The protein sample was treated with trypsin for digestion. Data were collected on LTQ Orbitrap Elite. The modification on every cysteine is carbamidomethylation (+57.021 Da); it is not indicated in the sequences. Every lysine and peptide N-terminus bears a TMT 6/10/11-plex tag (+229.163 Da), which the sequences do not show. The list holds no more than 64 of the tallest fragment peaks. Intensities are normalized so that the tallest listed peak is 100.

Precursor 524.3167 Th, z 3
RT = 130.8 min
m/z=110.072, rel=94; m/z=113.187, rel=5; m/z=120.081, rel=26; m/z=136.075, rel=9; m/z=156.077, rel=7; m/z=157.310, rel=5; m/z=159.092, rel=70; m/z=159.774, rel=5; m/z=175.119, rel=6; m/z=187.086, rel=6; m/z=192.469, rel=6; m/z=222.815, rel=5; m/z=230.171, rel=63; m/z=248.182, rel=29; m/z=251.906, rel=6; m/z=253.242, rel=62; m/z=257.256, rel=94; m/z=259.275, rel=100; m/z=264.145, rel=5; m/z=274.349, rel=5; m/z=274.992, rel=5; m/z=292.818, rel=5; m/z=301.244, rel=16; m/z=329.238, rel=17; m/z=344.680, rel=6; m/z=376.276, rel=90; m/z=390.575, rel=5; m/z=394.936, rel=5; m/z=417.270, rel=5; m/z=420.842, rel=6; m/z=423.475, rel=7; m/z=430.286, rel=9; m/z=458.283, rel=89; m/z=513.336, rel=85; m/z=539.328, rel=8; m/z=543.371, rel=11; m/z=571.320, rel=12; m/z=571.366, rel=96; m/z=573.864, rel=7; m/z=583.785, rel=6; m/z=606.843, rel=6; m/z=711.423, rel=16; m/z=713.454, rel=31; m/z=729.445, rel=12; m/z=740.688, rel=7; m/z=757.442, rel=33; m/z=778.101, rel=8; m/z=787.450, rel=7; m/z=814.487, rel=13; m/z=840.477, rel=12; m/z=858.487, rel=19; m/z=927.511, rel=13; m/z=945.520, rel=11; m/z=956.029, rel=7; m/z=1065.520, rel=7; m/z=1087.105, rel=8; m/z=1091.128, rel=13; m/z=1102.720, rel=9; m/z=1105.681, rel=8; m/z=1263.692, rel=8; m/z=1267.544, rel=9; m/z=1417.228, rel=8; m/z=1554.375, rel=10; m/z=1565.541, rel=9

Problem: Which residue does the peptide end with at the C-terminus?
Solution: Lysine, written K.

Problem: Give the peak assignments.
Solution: y1 (376.276), y2 (513.336), y4 (713.454), y5 (814.487), b1 (329.238), b2 (458.283), b3 (571.366), b4 (757.442), b5 (858.487), b6 (945.520), b5-H2O (840.477), b6-H2O (927.511), a1 (301.244), a2 (430.286), a3 (543.371), a4 (729.445), H immonium (110.072), W immonium (159.092), tag ion (230.171)

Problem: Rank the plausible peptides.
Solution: {"VEIWTSLHK": "99%"}

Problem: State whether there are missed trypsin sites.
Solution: The peptide contains none.

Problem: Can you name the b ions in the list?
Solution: b1, b2, b3, b4, b5 and b6.

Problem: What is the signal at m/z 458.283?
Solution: Identity of m/z 458.283: b2 - the first 2 residues (VE), charge 1+.